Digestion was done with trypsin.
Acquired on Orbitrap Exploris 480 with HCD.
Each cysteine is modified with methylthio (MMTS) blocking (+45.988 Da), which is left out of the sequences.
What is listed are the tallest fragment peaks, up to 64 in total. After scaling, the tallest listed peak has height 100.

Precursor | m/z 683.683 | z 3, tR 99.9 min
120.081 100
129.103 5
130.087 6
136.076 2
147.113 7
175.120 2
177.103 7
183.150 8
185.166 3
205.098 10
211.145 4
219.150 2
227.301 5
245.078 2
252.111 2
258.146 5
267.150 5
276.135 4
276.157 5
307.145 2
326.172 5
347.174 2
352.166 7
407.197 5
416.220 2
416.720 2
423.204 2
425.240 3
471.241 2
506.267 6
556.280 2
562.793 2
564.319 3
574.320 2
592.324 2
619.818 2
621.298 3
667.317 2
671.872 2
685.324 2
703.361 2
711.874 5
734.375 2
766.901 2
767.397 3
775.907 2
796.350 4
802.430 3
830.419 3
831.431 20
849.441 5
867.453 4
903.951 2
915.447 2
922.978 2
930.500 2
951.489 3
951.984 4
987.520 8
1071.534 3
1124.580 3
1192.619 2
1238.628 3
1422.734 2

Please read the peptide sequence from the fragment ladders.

Charge 3+ and m/z 683.683 put the neutral mass of the precursor at 2048.027 Da.

y ladder, starting at 19.018 for water plus a proton, read from the C-terminus:
y1 147.113: +128.095 = K
y2 276.157: +129.044 = E
y3 407.197: +131.040 = M
y4 506.267: +99.070 = V
y5 621.298: +115.031 = D
y6 734.375: +113.077 = L/I
y7 831.431: +97.056 = P
y8 930.500: +99.069 = V
y9 987.520: +57.020 = G
y10 1124.580: +137.060 = H
y11 1238.628: +114.048 = N
y13 1422.734: +184.106 = a gap consistent with A + L/I
From the last y ion to the whole peptide (MH+): 626.30 = an open gap

b ions read from the N-terminal end; the starting point is a proton (1.007):
b2 205.098: +204.091 = a gap consistent with F + G
b3 352.166: +147.068 = F

From b 352.166, y 1422.734 and the neutral mass: 275.14 = a gap consistent with F + Q, or K + M(+15.99)

Result: [204.091]F[275.14][184.106]NHGVPLDVMEK, incomplete where a mass is shown. Read L as L or I.

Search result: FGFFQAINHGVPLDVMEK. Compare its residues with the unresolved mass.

The gap of 204.091 is FG, calculated 204.090.
The gap of 275.14 is FQ, calculated 275.127.
The gap of 184.106 is AI, calculated 184.121.
Its calculated mass is 2048.019 Da, and the precursor gives 2048.027.

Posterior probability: 99%
Peak assignments: 120.08 Imm-F, 831.43 y(7), 205.10 b(2), 987.52 y(9), 183.15 PL-CO internal, 177.10 a(2), 147.11 y(1), 352.17 b(3), 506.27 y(4), 130.09 y(1)-NH3, 326.17 PLD internal, 129.10 y(1)-H2O, 258.15 y(2)-H2O, 407.20 y(3), 276.16 y(2), 849.44 y(15)++, 711.87 y(13)++, 276.14 FQ internal, 211.15 PL internal, 951.98 y(17)++ isotope, 1238.63 y(11), 767.40 y(14)-NH3++, 1124.58 y(10), 425.24 VPLD internal, 951.49 y(17)++, 621.30 y(5), 775.91 y(14)++, 347.17 FQA internal, 619.82 y(11)++, 562.79 y(10)++, 922.98 y(16)++, 766.90 y(14)-H2O++, 252.11 NH internal, 703.36 y(13)-NH3++, 556.28 PLDVM internal, 734.38 y(6), 416.72 y(7)++ isotope, 416.22 y(7)++, 685.32 PLDVME internal, 423.20 FFQ internal, 930.50 y(8), 1422.73 y(13)